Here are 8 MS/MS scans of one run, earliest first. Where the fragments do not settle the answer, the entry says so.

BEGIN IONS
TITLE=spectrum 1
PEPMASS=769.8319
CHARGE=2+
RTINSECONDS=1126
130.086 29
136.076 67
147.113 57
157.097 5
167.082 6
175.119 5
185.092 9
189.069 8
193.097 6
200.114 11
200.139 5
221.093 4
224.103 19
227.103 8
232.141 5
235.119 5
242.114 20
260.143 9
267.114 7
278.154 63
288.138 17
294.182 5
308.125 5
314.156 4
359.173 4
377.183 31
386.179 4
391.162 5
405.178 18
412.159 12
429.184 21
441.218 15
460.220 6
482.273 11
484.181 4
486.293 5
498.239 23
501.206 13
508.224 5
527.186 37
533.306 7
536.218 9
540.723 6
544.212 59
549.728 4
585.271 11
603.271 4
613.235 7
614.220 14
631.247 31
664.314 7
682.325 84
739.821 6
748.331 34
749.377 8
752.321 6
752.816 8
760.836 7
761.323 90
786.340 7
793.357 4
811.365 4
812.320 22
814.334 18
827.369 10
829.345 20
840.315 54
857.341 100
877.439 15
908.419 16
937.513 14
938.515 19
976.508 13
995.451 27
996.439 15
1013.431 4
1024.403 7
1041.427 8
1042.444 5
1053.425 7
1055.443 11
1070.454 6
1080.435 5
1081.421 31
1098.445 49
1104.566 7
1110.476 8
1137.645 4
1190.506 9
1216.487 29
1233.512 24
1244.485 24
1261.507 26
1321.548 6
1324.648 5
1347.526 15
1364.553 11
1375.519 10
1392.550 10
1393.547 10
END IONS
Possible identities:
- [+43.0058]-RNDDSPEPSGYMK [highly likely]
Cleavages seen: 12 of 12; Precursor neutral mass: 1537.649 Da
Peak labels: 147.113 y1; 278.154 y2; 441.218 y3; 498.239 y4; 585.271 y5; 682.325 y6; 811.365 y7; 908.419 y8; 995.451 y9; 1110.476 y10; 200.114 b1; 314.156 b2; 429.184 b3; 544.212 b4; 631.247 b5; 857.341 b7; 1041.427 b9; 1098.445 b10; 549.728 b10^2; 1261.507 b11; 1392.550 b12; 130.086 y1-NH3; 260.143 y2-H2O; 664.314 y6-H2O; 793.357 y7-H2O; 1321.548 y12-H2O; 412.159 b3-NH3; 527.186 b4-NH3; 613.235 b5-H2O; 614.220 b5-NH3; 840.315 b7-NH3; 1024.403 b9-NH3; 1080.435 b10-H2O; 1081.421 b10-NH3; 540.723 b10-H2O^2; 1244.485 b11-NH3; 1375.519 b12-NH3; 829.345 a7; 1013.431 a9; 1070.454 a10; 1233.512 a11; 1364.553 a12; 761.323 prec-NH3^2; 157.097 int SP-CO; 167.082 int SP-H2O; 185.092 int SP; 193.097 int GY-CO; 221.093 int GY; 224.103 int PSG-H2O; 227.103 int PE; 242.114 int PSG; 308.125 int SGY; 405.178 int PSGY; 536.218 int PSGYM; 136.076 imm. Y; 1393.547 b12 13C

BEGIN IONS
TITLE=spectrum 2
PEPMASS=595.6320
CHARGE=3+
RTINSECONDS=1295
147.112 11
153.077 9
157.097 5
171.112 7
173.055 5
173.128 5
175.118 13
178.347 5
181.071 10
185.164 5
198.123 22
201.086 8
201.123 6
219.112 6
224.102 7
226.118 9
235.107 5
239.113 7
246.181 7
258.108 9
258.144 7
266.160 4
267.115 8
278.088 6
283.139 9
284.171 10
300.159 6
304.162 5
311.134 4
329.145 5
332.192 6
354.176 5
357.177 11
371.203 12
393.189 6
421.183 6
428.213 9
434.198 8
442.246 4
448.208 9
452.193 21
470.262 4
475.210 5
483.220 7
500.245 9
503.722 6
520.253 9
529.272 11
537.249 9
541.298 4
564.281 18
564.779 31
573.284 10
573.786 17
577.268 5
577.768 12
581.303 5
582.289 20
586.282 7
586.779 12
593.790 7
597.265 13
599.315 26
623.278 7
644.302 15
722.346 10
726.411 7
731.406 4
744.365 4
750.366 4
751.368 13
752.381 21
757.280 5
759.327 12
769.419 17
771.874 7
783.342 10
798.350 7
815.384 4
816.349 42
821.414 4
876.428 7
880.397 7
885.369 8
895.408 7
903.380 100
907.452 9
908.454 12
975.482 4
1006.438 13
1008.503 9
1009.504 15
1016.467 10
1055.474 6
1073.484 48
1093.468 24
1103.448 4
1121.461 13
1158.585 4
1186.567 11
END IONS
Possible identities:
- [+43.0058]-KAGAEVIGISGDDSASHK [highly likely]
Cleavages seen: 14 of 17; Precursor neutral mass: 1783.874 Da
Peak labels: 147.112 y1; 284.171 y2; 442.246 y4; 529.272 y5; 644.302 y6; 759.327 y7; 816.349 y8; 903.380 y9; 452.193 y9^2; 1016.467 y10; 1073.484 y11; 537.249 y11^2; 1186.567 y12; 593.790 y12^2; 771.874 y16^2; 371.203 b4; 500.245 b5; 599.315 b6; 300.159 b6^2; 769.419 b8; 751.368 b16^2; 266.160 y2-H2O; 798.350 y8-H2O; 885.369 y9-H2O; 1055.474 y11-H2O; 226.118 b2-NH3; 283.139 b3-NH3; 354.176 b4-NH3; 483.220 b5-NH3; 581.303 b6-H2O; 582.289 b6-NH3; 171.112 int IG; 173.055 int GD; 173.128 int IS-CO; 201.086 int AE; 201.123 int IS; 258.108 int GAE; 258.144 int GIS; 329.145 int AGAE; 357.177 int GAEV

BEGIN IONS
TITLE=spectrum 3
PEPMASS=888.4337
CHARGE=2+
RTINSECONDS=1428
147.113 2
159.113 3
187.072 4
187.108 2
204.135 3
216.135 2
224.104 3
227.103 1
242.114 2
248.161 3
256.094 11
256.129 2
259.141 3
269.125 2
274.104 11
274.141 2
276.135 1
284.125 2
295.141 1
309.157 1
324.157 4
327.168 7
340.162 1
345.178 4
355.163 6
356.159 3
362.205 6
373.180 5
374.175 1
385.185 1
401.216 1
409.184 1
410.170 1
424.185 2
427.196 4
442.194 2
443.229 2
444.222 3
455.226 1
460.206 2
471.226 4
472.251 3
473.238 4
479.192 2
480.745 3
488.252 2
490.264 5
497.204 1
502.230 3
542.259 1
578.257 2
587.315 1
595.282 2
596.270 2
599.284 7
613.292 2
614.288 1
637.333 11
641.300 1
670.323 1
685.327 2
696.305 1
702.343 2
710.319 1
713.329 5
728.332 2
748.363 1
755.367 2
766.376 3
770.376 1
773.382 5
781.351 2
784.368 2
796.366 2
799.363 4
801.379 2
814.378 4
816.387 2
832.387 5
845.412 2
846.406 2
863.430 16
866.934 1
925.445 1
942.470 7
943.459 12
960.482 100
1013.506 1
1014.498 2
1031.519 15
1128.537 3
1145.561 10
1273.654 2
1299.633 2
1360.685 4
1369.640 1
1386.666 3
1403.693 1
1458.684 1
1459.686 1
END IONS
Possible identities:
- ADSVSK[+43.0058]NAPPEFQNTK [highly likely]
Cleavages seen: 14 of 15; Protein match: Oxygen-evolving enhancer protein 1-1, chloroplastic (PSBO1, P23321); Protein positions: 147-162; Precursor neutral mass: 1774.853 Da
Peak labels: 147.113 y1; 248.161 y2; 362.205 y3; 490.264 y4; 637.333 y5; 766.376 y6; 863.430 y7; 960.482 y8; 480.745 y8^2; 1031.519 y9; 1145.561 y10; 1403.693 y12; 187.072 b2; 274.104 b3; 460.206 b5; 816.387 b8; 345.178 y3-NH3; 472.251 y4-H2O; 473.238 y4-NH3; 748.363 y6-H2O; 845.412 y7-H2O; 846.406 y7-NH3; 942.470 y8-H2O; 943.459 y8-NH3; 1013.506 y9-H2O; 1014.498 y9-NH3; 1128.537 y10-NH3; 1299.633 y11-NH3; 1386.666 y12-NH3; 256.094 b3-H2O; 355.163 b4-H2O; 442.194 b5-H2O; 613.292 b6-H2O; 799.363 b8-NH3; 159.113 int SV-CO; 187.108 int SV; 227.103 int PE; 256.129 int SVS-H2O; 259.141 int SK[+43.0058]; 274.141 int SVS; 276.135 int FQ; 324.157 int PPE; 356.159 int PEF-H2O; 374.175 int PEF; 444.222 int SK[+43.0058]NA; 471.226 int PPEF; 502.230 int PEFQ; 599.284 int PPEFQ; 713.329 int PPEFQN

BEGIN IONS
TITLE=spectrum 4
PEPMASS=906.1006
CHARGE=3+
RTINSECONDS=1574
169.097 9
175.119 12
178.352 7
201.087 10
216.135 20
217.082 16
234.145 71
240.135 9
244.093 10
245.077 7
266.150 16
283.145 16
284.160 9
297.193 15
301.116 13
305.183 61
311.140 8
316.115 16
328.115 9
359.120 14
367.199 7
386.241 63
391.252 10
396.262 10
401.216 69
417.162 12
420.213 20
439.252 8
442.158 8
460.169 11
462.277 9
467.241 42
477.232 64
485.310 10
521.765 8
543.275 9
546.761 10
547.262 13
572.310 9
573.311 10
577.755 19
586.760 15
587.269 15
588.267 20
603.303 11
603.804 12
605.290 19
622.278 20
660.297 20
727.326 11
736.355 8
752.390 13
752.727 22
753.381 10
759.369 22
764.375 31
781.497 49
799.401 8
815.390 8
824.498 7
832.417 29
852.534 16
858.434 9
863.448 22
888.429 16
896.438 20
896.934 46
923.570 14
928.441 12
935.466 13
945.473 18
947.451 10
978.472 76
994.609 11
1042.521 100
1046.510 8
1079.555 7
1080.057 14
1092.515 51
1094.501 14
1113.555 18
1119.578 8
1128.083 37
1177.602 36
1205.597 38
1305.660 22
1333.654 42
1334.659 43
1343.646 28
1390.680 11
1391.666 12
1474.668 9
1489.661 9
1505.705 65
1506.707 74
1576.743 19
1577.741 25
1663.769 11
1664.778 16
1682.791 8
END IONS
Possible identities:
- KEGEVQQESSNGESLAPSVVSGDPER selected as M+1 [highly likely]
Cleavages seen: 12 of 25; Precursor neutral mass: 2715.280 Da (M+1 peak)
Peak labels: 175.119 y1; 401.216 y3; 660.297 y6; 759.369 y7; 858.434 y8; 945.473 y9; 1042.521 y10; 521.765 y10^2; 1113.555 y11; 543.275 b5; 799.401 b7; 928.441 b8; 1489.661 b14; 1682.791 y17-H2O; 240.135 b2-H2O

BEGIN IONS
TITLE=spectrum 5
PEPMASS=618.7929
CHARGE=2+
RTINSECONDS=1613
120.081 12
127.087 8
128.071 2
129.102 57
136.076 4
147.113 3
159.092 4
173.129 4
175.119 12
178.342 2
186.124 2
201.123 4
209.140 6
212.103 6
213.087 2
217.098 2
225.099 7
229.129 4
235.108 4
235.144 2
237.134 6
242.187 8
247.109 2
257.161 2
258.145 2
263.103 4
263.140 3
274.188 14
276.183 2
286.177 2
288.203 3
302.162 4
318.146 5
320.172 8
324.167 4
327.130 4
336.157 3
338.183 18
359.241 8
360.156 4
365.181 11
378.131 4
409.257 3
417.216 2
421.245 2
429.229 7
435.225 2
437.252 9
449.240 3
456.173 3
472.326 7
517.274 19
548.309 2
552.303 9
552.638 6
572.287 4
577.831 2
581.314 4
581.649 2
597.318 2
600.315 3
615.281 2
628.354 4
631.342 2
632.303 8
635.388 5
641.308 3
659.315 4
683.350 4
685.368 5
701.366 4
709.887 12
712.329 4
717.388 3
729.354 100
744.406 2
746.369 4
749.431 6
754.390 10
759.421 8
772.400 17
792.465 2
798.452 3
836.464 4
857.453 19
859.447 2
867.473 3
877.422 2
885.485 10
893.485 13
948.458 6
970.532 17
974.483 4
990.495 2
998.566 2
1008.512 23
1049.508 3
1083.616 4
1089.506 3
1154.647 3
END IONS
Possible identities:
- FDDLDENLQK [highly likely]
Cleavages seen: 6 of 9; Precursor neutral mass: 1235.571 Da; Peptide ends: one end was not made by the enzyme
Peak labels: 147.113 y1; 631.342 y5; 746.369 y6; 859.447 y7; 974.483 y8; 1089.506 y9; 263.103 b2; 378.131 b3; 129.102 y1-H2O; 257.161 y2-H2O; 258.145 y2-NH3; 235.108 a2; 120.081 imm. F

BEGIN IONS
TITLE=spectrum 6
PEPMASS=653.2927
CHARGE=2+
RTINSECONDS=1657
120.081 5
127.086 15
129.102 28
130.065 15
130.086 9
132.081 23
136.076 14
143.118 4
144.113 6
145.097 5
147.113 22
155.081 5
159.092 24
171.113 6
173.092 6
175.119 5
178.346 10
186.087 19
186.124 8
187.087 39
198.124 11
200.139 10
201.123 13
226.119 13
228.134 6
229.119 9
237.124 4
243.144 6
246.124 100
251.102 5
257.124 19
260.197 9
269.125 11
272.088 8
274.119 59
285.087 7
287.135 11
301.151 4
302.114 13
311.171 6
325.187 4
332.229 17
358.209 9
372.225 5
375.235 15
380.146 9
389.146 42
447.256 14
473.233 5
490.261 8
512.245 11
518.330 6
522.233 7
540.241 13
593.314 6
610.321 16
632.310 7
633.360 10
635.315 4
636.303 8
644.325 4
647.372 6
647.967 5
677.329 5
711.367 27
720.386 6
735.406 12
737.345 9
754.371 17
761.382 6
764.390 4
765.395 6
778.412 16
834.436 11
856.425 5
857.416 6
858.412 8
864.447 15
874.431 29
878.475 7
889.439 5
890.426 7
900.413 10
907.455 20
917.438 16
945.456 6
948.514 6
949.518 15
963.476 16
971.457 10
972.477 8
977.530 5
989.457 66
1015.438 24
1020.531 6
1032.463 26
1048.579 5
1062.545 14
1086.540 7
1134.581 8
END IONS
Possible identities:
- SWDYTYDGK[+43.0058]K [more likely than not]
Precursor neutral mass: 1304.571 Da
Peak labels: 147.113 y1; 375.235 y3; 490.261 y4; 754.371 y6; 917.438 y7; 1032.463 y8; 274.119 b2; 389.146 b3; 129.102 y1-H2O; 130.086 y1-NH3; 358.209 y3-NH3; 473.233 y4-NH3; 635.315 y5-H2O; 636.303 y5-NH3; 737.345 y6-NH3; 900.413 y7-NH3; 1015.438 y8-NH3; 246.124 a2; 380.146 int DYT; 136.076 imm. Y; 159.092 imm. W

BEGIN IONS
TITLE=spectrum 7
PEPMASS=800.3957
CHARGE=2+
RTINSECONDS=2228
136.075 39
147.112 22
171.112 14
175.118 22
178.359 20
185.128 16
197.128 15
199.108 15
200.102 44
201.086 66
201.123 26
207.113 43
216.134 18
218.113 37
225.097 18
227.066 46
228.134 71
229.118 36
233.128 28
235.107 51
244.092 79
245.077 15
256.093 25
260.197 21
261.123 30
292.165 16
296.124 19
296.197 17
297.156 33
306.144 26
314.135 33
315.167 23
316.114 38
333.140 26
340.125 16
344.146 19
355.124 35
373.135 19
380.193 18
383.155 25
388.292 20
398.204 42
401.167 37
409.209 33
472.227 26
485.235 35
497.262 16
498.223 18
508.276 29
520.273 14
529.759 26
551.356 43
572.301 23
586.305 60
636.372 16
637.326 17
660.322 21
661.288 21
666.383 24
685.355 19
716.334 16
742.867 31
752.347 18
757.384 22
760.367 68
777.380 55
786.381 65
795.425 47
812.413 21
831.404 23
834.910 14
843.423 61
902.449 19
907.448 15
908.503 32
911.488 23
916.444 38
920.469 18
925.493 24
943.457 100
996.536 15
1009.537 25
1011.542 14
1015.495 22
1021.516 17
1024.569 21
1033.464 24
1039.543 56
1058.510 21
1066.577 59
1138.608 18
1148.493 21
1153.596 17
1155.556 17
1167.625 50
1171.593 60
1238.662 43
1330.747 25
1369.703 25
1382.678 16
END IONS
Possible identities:
- [+43.0058]-ALSTSKPDPVVEDQA [highly likely]
Cleavages seen: 8 of 14; Precursor neutral mass: 1598.777 Da
Peak labels: 218.113 y2; 333.140 y3; 660.322 y6; 228.134 b2; 315.167 b3; 843.423 b8; 1039.543 b10; 520.273 b10^2; 1138.608 b11; 1382.678 b13; 200.102 y2-H2O; 201.086 y2-NH3; 316.114 y3-NH3; 297.156 b3-H2O; 398.204 b4-H2O; 485.235 b5-H2O; 1011.542 a10

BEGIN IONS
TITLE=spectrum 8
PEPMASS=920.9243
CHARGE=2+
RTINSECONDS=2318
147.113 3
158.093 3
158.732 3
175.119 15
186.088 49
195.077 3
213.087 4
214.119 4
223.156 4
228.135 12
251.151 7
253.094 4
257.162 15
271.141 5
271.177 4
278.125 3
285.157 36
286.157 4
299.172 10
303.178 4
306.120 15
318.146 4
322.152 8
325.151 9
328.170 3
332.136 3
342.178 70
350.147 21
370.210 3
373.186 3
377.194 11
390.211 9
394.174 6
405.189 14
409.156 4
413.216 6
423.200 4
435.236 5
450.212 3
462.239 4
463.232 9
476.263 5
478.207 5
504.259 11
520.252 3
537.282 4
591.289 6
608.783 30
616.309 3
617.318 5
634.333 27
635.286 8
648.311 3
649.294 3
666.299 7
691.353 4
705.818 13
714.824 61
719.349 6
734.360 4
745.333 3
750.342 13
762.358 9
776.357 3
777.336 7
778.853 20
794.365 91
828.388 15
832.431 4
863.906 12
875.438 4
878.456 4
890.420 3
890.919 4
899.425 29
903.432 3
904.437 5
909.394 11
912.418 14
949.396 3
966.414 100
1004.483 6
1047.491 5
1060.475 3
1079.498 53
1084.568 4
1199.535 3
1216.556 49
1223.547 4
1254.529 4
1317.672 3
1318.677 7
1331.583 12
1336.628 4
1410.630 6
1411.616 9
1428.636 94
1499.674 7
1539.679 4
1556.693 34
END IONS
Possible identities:
- [+43.0058]-AAVGAPDHLGDC[+57.0215]PFSQR [highly likely]
Cleavages seen: 16 of 16; Protein match: Glutathione S-transferase DHAR1, mitochondrial (DHAR1, Q9FWR4); Protein positions: 9-25; Precursor neutral mass: 1839.834 Da
Peak labels: 175.119 y1; 303.178 y2; 390.211 y3; 537.282 y4; 634.333 y5; 794.365 y6; 909.394 y7; 966.414 y8; 1079.498 y9; 1216.556 y10; 608.783 y10^2; 1331.583 y11; 666.299 y11^2; 1428.636 y12; 714.824 y12^2; 1499.674 y13; 750.342 y13^2; 1556.693 y14; 778.853 y14^2; 828.388 y15^2; 863.906 y16^2; 186.088 b2; 285.157 b3; 342.178 b4; 413.216 b5; 762.358 b8; 875.438 b9; 1047.491 b11; 373.186 y3-NH3; 520.252 y4-NH3; 776.357 y6-H2O; 777.336 y6-NH3; 1199.535 y10-NH3; 1410.630 y12-H2O; 1411.616 y12-NH3; 705.818 y12-H2O^2; 1539.679 y14-NH3; 158.093 a2; 257.162 a3; 734.360 a8; 912.418 prec-NH3^2; 213.087 int PD; 223.156 int HL-CO; 228.135 int AVG; 251.151 int HL; 253.094 int DH; 299.172 int AVGA; 350.147 int PDH; 423.200 int DHLG; 463.232 int PDHL

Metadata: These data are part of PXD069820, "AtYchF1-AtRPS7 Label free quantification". Species of origin: Arabidopsis thaliana. Label-free proteomics of Arabidopsis seedlings overexpressing AtYchF1 or AtRPS7 in their respective knockdown mutant backgrounds. Lines expressing interaction-deficient mutant forms are included to assess the functional significance of the YchF1–RPS7 interaction, with Columbia wild type as a control. Experimental condition: material: whole seedlings; time: 11 days old. Cleavage enzyme: trypsin. Which instrument and fragmentation? Orbitrap Fusion Lumos and HCD.